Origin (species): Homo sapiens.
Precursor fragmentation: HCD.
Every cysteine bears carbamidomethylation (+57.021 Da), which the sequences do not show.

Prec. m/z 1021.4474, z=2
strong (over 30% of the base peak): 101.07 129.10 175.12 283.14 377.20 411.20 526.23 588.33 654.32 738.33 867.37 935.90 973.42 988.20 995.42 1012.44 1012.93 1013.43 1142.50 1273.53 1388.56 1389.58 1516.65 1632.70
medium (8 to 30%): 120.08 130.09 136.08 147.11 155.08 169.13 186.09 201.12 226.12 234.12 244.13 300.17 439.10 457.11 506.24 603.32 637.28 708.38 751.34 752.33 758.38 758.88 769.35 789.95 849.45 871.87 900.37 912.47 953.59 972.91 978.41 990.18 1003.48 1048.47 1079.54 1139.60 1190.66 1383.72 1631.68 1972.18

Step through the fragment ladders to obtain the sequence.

Since the precursor at m/z 1021.4474 has charge 2+, its neutral mass is 2040.880 Da.

y series, read from the C-terminus, beginning at water plus a proton (19.018):
y1 175.12: +156.10 = R
y3 377.20: +202.08 = maybe A + M, or T + T; order not shown
y4 506.24: +129.04 = E
y5 637.28: +131.04 = M
y6 738.33: +101.05 = T
y7 867.37: +129.04 = E
y8 995.42: +128.05 = Q
y9 1142.50: +147.08 = F
y10 1273.53: +131.03 = M
y11 1388.56: +115.03 = D
y12 1516.65: +128.09 = K
y13 1631.68: +115.03 = D
MH+ minus the last y ion: 410.21 = a gap, not read here

b series, N-terminal residue first, counted from a proton (1.007):
b2 155.08: +154.07 = maybe G + P; order not shown
b3 283.14: +128.06 = Q
b4 411.20: +128.06 = Q
b5 526.23: +115.03 = D
b6 654.32: +128.09 = K
b7 769.35: +115.03 = D
b8 900.37: +131.02 = M

From these steps alone: (154.07 Da)QQDKDMFQETME(202.08 Da)R.

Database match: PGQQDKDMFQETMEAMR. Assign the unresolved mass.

The gap of 154.07 is PG, calculated 154.074.
The gap of 202.08 is AM, calculated 202.078.
Peptide mass: 2040.870 Da (calculated).

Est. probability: 0.99
Marked peaks:
mz,ion
101.07,Imm-Q
120.08,Imm-F
155.08,b2
175.12,y1
186.09,internal GQ
244.13,internal DK
283.14,b3
377.20,y3
411.20,b4
506.24,y4
526.23,b5
637.28,y5
654.32,b6
738.33,y6
751.34,b7-H2O
752.33,b7-NH3
769.35,b7
867.37,y7
871.87,y14-NH3^2
900.37,b8
935.90,y15-NH3^2
972.91,y16^2
978.41,y8-NH3
995.42,y8
1012.44,prec-H2O^2
1012.93,prec-NH3^2
1013.43,prec-NH3^2+i
1142.50,y9
1273.53,y10
1388.56,y11
1389.58,y11+i
1516.65,y12
1631.68,y13